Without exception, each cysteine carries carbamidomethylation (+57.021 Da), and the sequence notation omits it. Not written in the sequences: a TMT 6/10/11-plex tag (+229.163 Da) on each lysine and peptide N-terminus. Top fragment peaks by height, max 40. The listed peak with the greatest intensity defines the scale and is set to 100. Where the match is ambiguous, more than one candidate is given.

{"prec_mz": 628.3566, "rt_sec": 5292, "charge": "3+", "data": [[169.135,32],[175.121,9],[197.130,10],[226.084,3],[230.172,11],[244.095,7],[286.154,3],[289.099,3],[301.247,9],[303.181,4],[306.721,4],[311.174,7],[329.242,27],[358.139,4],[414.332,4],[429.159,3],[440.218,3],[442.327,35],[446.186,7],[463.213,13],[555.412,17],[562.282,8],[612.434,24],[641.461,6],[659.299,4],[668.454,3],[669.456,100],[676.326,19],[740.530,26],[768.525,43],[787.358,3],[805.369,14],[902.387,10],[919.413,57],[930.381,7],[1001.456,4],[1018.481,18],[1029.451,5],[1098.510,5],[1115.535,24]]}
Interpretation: VIIGGVPVNENVCQR
Est. probability: 0.99
Other candidates: nothing close
Mods: only the fixed ones
Chemical formula: C78[13C]4H140N23[15N]O24S
Matched intensity: 96%
Order not fixed by the main ion series: none
Labelled peaks: b5 at 669.456, y7 at 919.413, b6 at 768.525, b2 at 442.327, internal VP-CO at 169.135, b1 at 329.242, a6 at 740.530, y9 at 1115.535, b4 at 612.434, y5 at 676.326, y8 at 1018.481, b3 at 555.412, y6 at 805.369, y3 at 463.213, intact tag at 230.172, y7-NH3 at 902.387, internal VP at 197.130, a1 at 301.247, y1 at 175.121, y4 at 562.282, internal PVN at 311.174, internal NE at 244.095, y3-NH3 at 446.186, a5 at 641.461, y9-NH3 at 1098.510, y8-NH3 at 1001.456, y2 at 303.181, a2 at 414.332, internal NEN at 358.139, y5-NH3 at 659.299, y2-NH3 at 286.154, internal PVNE at 440.218, y6-H2O at 787.358, internal CQ at 289.099, internal NE-H2O at 226.084

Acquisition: Organism: Desulfitobacterium hafniense DCB-2. Sample conditions: strain: DCB-2; material: cells; extract: OFF-Gel peptide fraction; fraction: 05. Protease for the digest: trypsin. Mass spectrometer: Orbitrap Fusion Lumos. Fragmentation method: HCD.